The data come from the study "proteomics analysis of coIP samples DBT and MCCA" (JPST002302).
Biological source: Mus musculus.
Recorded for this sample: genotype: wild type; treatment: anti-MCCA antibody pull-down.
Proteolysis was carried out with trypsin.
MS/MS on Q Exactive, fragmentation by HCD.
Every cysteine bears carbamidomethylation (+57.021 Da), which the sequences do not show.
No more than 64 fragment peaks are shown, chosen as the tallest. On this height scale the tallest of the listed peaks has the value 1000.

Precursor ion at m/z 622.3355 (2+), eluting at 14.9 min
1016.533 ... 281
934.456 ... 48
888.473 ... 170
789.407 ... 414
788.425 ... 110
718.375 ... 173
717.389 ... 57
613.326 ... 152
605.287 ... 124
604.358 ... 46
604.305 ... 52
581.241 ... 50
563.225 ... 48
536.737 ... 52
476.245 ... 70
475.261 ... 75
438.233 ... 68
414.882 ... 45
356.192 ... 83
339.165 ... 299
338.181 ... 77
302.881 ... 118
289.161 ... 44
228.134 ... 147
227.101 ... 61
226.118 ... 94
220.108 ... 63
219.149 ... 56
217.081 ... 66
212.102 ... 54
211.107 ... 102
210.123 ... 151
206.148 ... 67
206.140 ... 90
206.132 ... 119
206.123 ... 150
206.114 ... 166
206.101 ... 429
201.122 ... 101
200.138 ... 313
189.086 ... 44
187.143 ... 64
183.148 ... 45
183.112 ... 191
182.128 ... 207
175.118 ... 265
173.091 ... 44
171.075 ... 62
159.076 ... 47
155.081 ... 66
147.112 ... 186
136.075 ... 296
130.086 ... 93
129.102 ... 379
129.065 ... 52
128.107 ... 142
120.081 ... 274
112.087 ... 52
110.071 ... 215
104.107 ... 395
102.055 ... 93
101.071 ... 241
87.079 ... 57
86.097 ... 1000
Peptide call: QVQVALETAQ[Deamidated]R, 95%
Modified residues: deamidation on Q10; Theoretical neutral mass: 1242.6568 Da; Backbone bonds with an ion: 7 of 10; From protein: Plectin (Plec, Q9QXS1)
Annotated peaks: 86.097 -> imm(L/I) | 101.071 -> a1 | 102.055 -> imm(E) | 112.087 -> imm(R-NH3) | 155.081 -> TA-H2O internal | 173.091 -> TA internal | 175.118 -> y1 | 200.138 -> a2 | 210.123 -> b2-H2O | 211.107 -> b2-NH3 | 228.134 -> b2 | 338.181 -> b3-H2O | 339.165 -> b3-NH3 | 356.192 -> b3 | 438.233 -> b4-NH3 | 476.245 -> y4 | 605.287 -> y5 | 613.326 -> precursor-H2O^2+ | 718.375 -> y6 | 789.407 -> y7 | 888.473 -> y8 | 1016.533 -> y9